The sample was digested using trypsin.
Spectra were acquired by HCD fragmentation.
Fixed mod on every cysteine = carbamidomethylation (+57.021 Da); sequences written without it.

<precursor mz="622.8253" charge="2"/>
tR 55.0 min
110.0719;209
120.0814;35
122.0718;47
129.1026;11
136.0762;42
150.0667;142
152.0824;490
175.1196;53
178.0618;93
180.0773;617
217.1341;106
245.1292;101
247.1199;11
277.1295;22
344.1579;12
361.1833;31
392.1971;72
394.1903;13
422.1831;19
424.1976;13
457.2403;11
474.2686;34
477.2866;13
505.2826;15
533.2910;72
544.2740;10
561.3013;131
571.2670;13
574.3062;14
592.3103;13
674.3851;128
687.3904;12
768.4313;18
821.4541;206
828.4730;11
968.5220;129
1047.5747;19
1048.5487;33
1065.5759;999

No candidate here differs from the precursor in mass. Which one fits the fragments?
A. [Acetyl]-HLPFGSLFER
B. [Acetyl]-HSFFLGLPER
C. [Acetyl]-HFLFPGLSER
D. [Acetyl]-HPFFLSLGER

Result: D, [Acetyl]-HPFFLSLGER. Matches among the b and y ions: 4 for A, 4 for B, 5 for C and 13 for D.

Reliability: 0.99
Marked peaks:
m/z 1065.5759: y_9
m/z 180.0773: b_1
m/z 152.0824: a_1
m/z 110.0719: imm(H)
m/z 821.4541: y_7
m/z 561.3013: y_5
m/z 968.5220: y_8
m/z 674.3851: y_6
m/z 217.1341: internal PF-CO
m/z 245.1292: internal PF
m/z 392.1971: internal PFF
m/z 533.2910: y_9++
m/z 175.1196: y_1
m/z 120.0814: imm(F)
m/z 474.2686: y_4
m/z 1048.5487: y_9-NH3
m/z 361.1833: y_3
m/z 277.1295: b_2
m/z 1047.5747: y_9-H2O
m/z 505.2826: internal PFFL
m/z 424.1976: b_3
m/z 592.3103: internal PFFLS
m/z 571.2670: b_4
m/z 344.1579: y_3-NH3
m/z 457.2403: y_4-NH3
m/z 544.2740: y_5-NH3